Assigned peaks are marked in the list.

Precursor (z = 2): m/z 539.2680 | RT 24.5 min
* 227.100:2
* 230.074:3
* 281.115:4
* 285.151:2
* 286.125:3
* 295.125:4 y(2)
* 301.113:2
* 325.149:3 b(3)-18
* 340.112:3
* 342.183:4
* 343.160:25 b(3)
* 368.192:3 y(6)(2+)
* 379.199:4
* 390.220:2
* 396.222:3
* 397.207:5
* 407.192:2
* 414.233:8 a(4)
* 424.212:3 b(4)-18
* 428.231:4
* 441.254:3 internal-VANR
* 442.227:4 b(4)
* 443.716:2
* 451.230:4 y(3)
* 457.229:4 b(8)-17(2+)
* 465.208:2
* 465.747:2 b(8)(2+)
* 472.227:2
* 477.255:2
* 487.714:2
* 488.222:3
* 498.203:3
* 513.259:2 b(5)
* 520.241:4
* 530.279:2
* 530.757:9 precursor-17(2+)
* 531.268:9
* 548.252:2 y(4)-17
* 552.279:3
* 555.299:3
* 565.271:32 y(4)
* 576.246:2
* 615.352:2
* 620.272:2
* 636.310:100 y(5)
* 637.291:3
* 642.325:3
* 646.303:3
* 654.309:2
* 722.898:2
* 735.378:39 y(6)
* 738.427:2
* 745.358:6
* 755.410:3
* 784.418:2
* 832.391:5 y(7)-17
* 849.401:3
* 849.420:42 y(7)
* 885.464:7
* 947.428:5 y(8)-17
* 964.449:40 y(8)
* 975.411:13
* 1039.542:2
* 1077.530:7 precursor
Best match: LDNVANRFE, secure
Chemical formula: C46H72N14O16; Theoretical neutral mass: 1076.5251 Da; Precursor mass error: -3.4 ppm; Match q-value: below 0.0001; Protein match: LptE superfamily protein (CCNA_03866, A0A0H3CG81); Protein positions: 87-95; Peptide ends: one end was not made by the enzyme

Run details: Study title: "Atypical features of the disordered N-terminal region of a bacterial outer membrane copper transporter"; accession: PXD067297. Species sampled: Caulobacter vibrioides NA1000. Conditions of this sample: strain: NA1000; medium: PYE. The proteins had been digested by trypsin. Instrument: timsTOF Pro.